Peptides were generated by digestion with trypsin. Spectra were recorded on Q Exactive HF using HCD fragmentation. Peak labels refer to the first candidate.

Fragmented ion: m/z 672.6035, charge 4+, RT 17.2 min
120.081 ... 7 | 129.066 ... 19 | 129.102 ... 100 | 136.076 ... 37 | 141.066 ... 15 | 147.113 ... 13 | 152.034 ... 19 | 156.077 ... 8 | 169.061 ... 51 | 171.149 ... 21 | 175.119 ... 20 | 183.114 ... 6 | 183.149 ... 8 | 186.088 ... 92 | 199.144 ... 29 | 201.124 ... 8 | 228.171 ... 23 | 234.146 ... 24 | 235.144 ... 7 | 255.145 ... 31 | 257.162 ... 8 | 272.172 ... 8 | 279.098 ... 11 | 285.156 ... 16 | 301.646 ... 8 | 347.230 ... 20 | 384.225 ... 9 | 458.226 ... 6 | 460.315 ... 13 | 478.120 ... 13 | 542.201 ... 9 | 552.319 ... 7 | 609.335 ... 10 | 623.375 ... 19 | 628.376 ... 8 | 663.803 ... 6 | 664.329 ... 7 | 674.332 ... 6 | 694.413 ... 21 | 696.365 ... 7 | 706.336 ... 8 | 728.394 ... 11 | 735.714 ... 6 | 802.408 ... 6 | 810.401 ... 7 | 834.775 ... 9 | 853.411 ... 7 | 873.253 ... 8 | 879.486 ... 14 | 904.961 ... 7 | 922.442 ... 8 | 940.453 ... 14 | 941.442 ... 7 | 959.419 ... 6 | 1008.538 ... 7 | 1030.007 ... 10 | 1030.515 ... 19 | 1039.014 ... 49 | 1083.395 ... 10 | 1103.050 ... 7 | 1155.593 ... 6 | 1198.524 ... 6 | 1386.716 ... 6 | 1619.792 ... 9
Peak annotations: y1 +K = 147.113, y2 +S = 234.146, y3 +L = 347.230, y4 +I = 460.315, y5 +Y = 623.375, y6 +A = 694.413, y8 +GQ = 879.486, y9 +E = 1008.538, y10 +F = 1155.593, y14 = 1619.792, y14^2+ = 810.401, y19^2+ = 1039.014, y20^2+ +K = 1103.050, y20^3+ = 735.714, y23^3+ +VVV = 834.775, b2 +GQ = 186.088, b3 +V = 285.156, b4 +V = 384.225, b17^2+ = 904.961, y1-18 = 129.102, y19-18^2+ = 1030.007, y19-17^2+ = 1030.515, b2-17 = 169.061, b14-17 = 1386.716, a3 = 257.162, internal-VV-28 = 171.149, internal-LS-18 = 183.114, internal-VV = 199.144, internal-LS = 201.124, internal-VK = 228.171, internal-PGTTT = 458.226, imm. F = 120.081, imm. Y = 136.076
Candidate peptides:
* GQVVVKPGTTTPHTEFEGQAYILSK, probability 99%
Molecular formula: C121H191N31O38 | Mass error: -4.4 ppm | Explained intensity: 68% | Cleavages seen: 15 of 24 | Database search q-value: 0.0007 | Precursor neutral mass: 2686.385 Da | Stretches of unproven order: G1-Q2, P7-T11, P12-E15, G18-Q19